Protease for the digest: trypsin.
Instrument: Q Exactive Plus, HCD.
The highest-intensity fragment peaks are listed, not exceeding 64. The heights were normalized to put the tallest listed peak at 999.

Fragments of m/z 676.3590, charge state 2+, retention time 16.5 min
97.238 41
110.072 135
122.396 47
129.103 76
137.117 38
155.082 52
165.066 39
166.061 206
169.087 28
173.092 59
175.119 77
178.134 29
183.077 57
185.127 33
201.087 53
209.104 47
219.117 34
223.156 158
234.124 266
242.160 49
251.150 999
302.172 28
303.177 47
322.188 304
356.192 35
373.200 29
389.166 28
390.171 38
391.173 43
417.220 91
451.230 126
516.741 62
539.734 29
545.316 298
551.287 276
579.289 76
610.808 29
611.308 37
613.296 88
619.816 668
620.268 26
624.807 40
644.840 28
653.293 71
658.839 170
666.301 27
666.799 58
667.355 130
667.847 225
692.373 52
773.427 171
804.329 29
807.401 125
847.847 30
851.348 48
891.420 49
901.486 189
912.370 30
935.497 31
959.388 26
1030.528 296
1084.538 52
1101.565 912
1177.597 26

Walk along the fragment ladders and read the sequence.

Neutral precursor mass: 1350.703 Da, from m/z 676.3590 at charge 2+.

y-ion ladder, read starting at the C-terminus, from H2O plus a proton (19.018):
y1 175.119: +156.101 = R
y2 303.177: +128.058 = Q
y3 417.220: +114.043 = N
y4 545.316: +128.096 = K
y6 773.427: +228.111 = tentatively D + L/I, or E + V, or M + P, order unknown
y7 901.486: +128.059 = Q
y8 1030.528: +129.042 = E
y9 1101.565: +71.037 = A
Subtract the last y ion from the whole peptide (MH+): 250.15 = tentatively H + L/I, order unknown

b ladder, read from the N-terminal end, beginning with a proton (1.007):
b2 251.150: +250.143 = tentatively H + L/I, order unknown
b3 322.188: +71.038 = A
b4 451.230: +129.042 = E
b5 579.289: +128.059 = Q
b6 692.373: +113.084 = L/I
b7 807.401: +115.028 = D
b8 935.497: +128.096 = K
b10 1177.597: +242.100 = tentatively N + Q, order unknown
The whole peptide (MH+ - H2O) lies 156.10 above the last b ion, matching R

Sequence with mass gaps: [250.143 Da]AEQLDKNQR. Mass does not tell L from I, so L stands for either.

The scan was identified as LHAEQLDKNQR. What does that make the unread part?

The gap of 250.143 is LH, calculated 250.143.
Peptide mass: 1350.700 Da (calculated).

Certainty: 99%
Fragment matches:
H immonium: 110.072
internal-AE-CO: 173.092
y1: 175.119
internal-AE-H2O: 183.077
internal-AE: 201.087
internal-HA: 209.104
a2: 223.156
b2: 251.150
y2: 303.177
b3: 322.188
y3: 417.220
b4: 451.230
y4: 545.316
y9^2: 551.287
b5: 579.289
y10-H2O^2: 610.808
y10-NH3^2: 611.308
y10^2: 619.816
precursor-H2O^2: 667.355
precursor-NH3^2: 667.847
b6: 692.373
y6: 773.427
b7: 807.401
y7: 901.486
b8: 935.497
y8: 1030.528
y9-NH3: 1084.538
y9: 1101.565
b10: 1177.597